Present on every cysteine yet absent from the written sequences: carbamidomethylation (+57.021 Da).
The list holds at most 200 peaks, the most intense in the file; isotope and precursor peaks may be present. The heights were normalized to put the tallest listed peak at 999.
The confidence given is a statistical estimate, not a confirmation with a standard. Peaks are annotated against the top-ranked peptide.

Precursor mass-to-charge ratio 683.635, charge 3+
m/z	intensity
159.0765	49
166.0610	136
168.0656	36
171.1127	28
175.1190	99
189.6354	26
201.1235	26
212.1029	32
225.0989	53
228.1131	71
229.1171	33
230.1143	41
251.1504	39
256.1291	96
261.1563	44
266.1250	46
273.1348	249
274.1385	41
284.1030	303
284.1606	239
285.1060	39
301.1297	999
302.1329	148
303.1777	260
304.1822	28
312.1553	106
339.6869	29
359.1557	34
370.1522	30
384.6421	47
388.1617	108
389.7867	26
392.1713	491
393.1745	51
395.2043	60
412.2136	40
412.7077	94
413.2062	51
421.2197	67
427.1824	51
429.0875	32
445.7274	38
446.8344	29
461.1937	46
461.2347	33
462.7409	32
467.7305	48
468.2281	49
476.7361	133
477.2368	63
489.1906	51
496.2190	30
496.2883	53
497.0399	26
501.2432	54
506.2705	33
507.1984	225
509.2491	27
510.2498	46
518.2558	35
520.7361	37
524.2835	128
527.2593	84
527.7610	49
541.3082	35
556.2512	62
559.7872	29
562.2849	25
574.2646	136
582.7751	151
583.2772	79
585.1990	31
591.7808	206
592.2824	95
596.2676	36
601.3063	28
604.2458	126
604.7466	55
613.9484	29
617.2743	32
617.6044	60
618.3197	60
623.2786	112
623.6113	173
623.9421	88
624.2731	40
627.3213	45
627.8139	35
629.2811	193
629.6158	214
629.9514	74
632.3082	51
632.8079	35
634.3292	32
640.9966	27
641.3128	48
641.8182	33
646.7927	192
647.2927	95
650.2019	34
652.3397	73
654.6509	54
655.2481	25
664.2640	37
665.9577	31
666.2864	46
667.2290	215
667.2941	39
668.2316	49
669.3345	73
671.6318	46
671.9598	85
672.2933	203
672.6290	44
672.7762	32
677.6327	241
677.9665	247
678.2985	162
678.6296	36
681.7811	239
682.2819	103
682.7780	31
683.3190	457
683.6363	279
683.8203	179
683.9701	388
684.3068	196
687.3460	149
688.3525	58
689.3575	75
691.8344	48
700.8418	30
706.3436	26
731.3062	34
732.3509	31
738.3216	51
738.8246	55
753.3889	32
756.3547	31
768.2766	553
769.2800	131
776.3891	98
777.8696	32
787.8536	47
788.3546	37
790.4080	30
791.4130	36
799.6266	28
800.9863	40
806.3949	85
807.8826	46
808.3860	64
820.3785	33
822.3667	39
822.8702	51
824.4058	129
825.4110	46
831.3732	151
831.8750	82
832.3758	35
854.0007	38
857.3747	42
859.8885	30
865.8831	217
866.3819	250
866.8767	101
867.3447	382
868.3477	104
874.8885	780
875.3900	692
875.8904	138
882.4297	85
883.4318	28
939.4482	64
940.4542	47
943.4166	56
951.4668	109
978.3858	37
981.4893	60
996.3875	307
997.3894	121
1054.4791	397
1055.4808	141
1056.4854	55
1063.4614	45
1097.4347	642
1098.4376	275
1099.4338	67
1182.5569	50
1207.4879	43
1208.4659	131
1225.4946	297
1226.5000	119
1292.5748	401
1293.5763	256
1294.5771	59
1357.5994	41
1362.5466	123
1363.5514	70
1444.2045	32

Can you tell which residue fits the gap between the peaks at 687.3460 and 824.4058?
The observed gap, 137.0598, agrees with the residue mass of histidine (H), 137.0589.

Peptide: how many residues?
A total of 17 residues.

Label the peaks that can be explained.
y1 +R = 175.1190 | y3 +GC = 392.1713 | y4 +N(deam) = 507.1984 | y5 +C = 667.2290 | y6 +T = 768.2766 | y6++ = 384.6421 | y7 +V = 867.3447 | y8 +E = 996.3875 | y9 +T = 1097.4347 | y10 +Q = 1225.4946 | y11 +H = 1362.5466 | y11++ = 681.7811 | y12++ +L = 738.3216 | y13++ +V = 787.8536 | y14++ +S = 831.3732 | y15++ +S = 874.8885 | y16++ +H = 943.4166 | y16+++ = 629.2811 | b2 +YH = 301.1297 | b3 +S = 388.1617 | b5 +SV = 574.2646 | b6 +L = 687.3460 | b7 +H = 824.4058 | b7++ = 412.7077 | b8++ +Q = 476.7361 | b9++ +T = 527.2593 | b10 +E = 1182.5569 | b10++ = 591.7808 | b11++ +V = 641.3128 | b12++ +T = 691.8344 | y4-H2O = 489.1906 | y5-NH3 = 650.2019 | y8-H2O = 978.3858 | y10-H2O = 1207.4879 | y10-NH3 = 1208.4659 | y10-H2O++ = 604.2458 | y11-H2O++ = 672.7762 | y14-H2O++ = 822.3667 | y15-H2O++ = 865.8831 | b3-H2O = 370.1522 | b5-H2O = 556.2512 | b6-H2O = 669.3345 | b7-H2O = 806.3949 | b8-H2O++ = 467.7305 | b9-H2O++ = 518.2558 | b10-H2O++ = 582.7751 | b11-H2O++ = 632.3082 | a2 = 273.1348 | precursor-H2O+++ = 677.6327 | precursor+++ = 683.6363 | VT internal = 201.1235 | QT-H2O internal = 212.1029 | HS internal = 225.0989 | EV internal = 229.1171 | QT internal = 230.1143 | LH internal = 251.1504 | SSV-H2O internal = 256.1291 | HQ internal = 266.1250 | SSV internal = 274.1385 | QTE internal = 359.1557 | HQTE internal = 496.2190 | b2 iso1 = 302.1329 | y3 iso1 = 393.1745 | b7++ iso1 = 413.2062 | b8-H2O++ iso1 = 468.2281 | b8++ iso1 = 477.2368 | b9++ iso1 = 527.7610 | b10-H2O++ iso1 = 583.2772 | b10++ iso1 = 592.2824 | y10-H2O++ iso1 = 604.7466 | y16+++ iso1 = 629.6158 | y16+++ iso2 = 629.9514 | b11-H2O++ iso1 = 632.8079 | b11++ iso1 = 641.8182 | y5 iso1 = 668.2316 | precursor-H2O+++ iso1 = 677.9665 | precursor-H2O+++ iso2 = 678.2985 | precursor-H2O+++ iso3 = 678.6296 | y11++ iso1 = 682.2819 | y11++ iso2 = 682.7780 | precursor+++ iso1 = 683.9701 | precursor+++ iso2 = 684.3068 | b6 iso1 = 688.3525 | y12++ iso1 = 738.8246 | y6 iso1 = 769.2800 | y13++ iso1 = 788.3546 | y14-H2O++ iso1 = 822.8702 | b7 iso1 = 825.4110 | y14++ iso1 = 831.8750 | y14++ iso2 = 832.3758 | y15-H2O++ iso1 = 866.3819 | y15-H2O++ iso2 = 866.8767 | y7 iso1 = 868.3477 | y15++ iso1 = 875.3900 | y15++ iso2 = 875.8904 | y8 iso1 = 997.3894 | y9 iso1 = 1098.4376 | y9 iso2 = 1099.4338 | y10 iso1 = 1226.5000 | y11 iso1 = 1363.5514

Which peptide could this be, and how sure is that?
1) YHSSVLHQTEVTCN(deam)GCR (almost certain, 99%)